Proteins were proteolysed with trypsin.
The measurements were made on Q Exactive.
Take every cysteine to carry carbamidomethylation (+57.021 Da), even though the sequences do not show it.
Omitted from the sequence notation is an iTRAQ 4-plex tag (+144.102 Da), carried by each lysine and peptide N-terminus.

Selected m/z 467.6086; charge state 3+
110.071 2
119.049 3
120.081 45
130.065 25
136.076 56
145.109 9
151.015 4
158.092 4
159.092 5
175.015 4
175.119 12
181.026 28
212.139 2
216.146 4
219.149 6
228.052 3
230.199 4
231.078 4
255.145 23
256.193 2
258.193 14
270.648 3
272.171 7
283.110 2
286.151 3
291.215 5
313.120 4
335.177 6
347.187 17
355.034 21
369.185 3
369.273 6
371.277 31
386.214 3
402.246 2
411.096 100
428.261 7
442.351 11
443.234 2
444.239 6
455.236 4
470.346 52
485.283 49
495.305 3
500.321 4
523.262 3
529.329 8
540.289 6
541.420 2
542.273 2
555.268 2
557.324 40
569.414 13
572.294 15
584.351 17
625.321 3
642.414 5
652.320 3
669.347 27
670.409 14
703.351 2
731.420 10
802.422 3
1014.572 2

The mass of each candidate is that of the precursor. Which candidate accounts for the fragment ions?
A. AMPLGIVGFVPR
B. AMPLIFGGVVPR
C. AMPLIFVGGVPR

Answer C: AMPLIFVGGVPR. Series b and y, matched ions: 6 for A, 9 for B and 11 for C.

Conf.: high, 90%
What each peak is: y1 = 175.119; y2 = 272.171; y4 = 428.261; y5 = 485.283; y6 = 584.351; y7 = 731.420; b1 = 216.146; b2 = 347.187; b3 = 444.239; b4 = 557.324; b5 = 670.409; y1-NH3 = 158.092; y2-NH3 = 255.145; a4 = 529.329; a5 = 642.414; imm F = 120.081; whole tag = 145.109